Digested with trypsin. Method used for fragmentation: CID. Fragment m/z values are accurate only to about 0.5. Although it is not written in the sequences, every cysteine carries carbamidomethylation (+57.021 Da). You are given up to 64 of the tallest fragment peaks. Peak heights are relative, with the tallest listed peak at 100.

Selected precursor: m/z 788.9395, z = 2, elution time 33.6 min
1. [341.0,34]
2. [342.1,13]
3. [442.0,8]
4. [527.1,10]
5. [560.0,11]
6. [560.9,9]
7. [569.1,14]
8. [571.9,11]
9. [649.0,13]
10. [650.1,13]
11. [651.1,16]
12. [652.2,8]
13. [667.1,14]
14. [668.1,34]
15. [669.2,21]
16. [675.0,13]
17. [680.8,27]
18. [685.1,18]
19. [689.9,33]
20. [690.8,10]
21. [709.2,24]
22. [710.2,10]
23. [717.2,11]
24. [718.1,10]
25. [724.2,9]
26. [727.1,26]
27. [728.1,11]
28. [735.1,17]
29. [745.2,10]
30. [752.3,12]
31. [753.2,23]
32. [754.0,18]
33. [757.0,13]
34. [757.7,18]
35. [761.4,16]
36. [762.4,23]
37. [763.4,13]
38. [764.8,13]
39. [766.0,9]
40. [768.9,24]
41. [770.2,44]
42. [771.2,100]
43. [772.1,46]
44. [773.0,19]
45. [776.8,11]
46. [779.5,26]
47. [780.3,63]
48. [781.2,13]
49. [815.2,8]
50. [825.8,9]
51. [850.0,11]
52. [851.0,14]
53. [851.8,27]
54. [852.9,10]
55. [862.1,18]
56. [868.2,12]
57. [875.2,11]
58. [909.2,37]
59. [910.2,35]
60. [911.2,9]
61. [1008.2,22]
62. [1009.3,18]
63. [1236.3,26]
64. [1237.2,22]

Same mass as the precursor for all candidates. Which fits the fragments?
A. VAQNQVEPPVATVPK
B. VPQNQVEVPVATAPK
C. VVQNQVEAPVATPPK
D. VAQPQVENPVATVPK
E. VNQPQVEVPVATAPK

VVQNQVEAPVATPPK, choice C.

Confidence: confident, 99%
Explained peaks: 341.0 [y3]; 442.0 [y4]; 569.1 [b5]; 650.1 [b6-H2O]; 651.1 [b6-NH3]; 652.2 [b6-NH3 isotope]; 668.1 [b6]; 689.9 [y13++]; 709.2 [y7]; 710.2 [y7 isotope]; 780.3 [y8]; 781.2 [y8 isotope]; 868.2 [b8]; 909.2 [y9]; 1008.2 [y10]; 1009.3 [y10 isotope]; 1236.3 [b12]; 1237.2 [b12 isotope]